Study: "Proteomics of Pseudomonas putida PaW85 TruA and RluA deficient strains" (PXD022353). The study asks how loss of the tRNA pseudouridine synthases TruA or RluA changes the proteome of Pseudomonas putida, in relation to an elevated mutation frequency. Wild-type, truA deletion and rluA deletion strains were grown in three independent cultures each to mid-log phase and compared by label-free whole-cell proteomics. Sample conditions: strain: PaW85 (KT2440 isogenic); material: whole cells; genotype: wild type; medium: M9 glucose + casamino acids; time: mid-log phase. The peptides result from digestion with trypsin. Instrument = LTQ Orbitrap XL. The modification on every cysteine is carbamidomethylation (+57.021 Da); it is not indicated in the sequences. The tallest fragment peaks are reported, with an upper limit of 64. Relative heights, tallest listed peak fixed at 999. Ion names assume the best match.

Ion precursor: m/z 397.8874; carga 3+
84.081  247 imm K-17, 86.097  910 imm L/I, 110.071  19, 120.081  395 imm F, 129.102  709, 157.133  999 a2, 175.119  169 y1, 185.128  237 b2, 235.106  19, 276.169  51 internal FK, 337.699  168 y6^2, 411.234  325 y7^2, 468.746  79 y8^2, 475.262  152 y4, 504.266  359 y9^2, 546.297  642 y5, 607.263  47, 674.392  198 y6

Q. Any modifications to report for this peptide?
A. No modifications to list.

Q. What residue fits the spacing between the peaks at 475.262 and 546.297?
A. A difference of 71.035 is observed; it matches alanine (A), residue mass 71.037.

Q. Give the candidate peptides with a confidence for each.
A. ALADFKANSVR
Estimated confidence: 99%

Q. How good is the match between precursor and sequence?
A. Expected m/z 397.8875; deviation -0.3 ppm.

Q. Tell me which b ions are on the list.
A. b2.

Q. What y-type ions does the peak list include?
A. y1, y4, y5, y6, y7, y8 and y9.